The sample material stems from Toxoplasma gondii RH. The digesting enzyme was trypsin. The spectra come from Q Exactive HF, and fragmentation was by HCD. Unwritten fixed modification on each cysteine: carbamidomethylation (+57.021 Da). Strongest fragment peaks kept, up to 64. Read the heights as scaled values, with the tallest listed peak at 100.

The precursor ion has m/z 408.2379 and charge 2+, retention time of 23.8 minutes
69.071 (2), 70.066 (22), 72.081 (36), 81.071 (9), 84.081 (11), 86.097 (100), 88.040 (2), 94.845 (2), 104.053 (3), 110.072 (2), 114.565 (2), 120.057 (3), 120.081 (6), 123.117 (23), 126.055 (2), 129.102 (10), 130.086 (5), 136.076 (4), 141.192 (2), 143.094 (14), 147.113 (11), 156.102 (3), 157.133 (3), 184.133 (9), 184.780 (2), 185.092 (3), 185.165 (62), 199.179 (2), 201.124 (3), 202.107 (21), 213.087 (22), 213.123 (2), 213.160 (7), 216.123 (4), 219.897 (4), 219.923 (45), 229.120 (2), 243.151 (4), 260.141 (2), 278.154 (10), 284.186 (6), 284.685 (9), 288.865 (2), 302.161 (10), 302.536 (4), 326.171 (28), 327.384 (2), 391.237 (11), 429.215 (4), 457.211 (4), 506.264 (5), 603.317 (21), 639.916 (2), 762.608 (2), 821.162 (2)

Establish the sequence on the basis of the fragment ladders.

The precursor is at m/z 408.2379, its charge is 2+, and its neutral mass is 814.461 Da.

y ions read from the C-terminal end; the starting point is water plus a proton (19.018):
y1 147.113: +128.095 = K
y2 278.154: +131.041 = M
y3 391.237: +113.083 = L/I
y4 506.264: +115.027 = D
y5 603.317: +97.053 = P
MH+ exceeds the last y ion by 212.15, corresponding to maybe L/I + V; order not shown

The steps fix <212.15>PDLMK, where a mass stands for residues that they leave open. Each L may be isoleucine.

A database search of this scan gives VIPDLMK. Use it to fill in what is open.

Gap 212.15 -> VI (212.152)
Whole peptide: calculated 814.462 Da, measured 814.461.

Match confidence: 98%
Ion assignments:
L/I immonium 86.097
a2+ 185.165
V immonium 72.081
int IPD 326.171
P immonium 70.066
int PD 213.087
y5+ 603.317
y1+ 147.113
y3+ 391.237
K-NH3 immonium 84.081
y2+ 278.154
y1-H2O+ 129.102
y5++ 302.161
b2+ 213.160
y4+ 506.264
y1-NH3+ 130.086
int PDLM 457.211
int PD-CO 185.092
int DL-CO 201.124
M immonium 104.053
D immonium 88.040
y2-H2O+ 260.141
int DL 229.120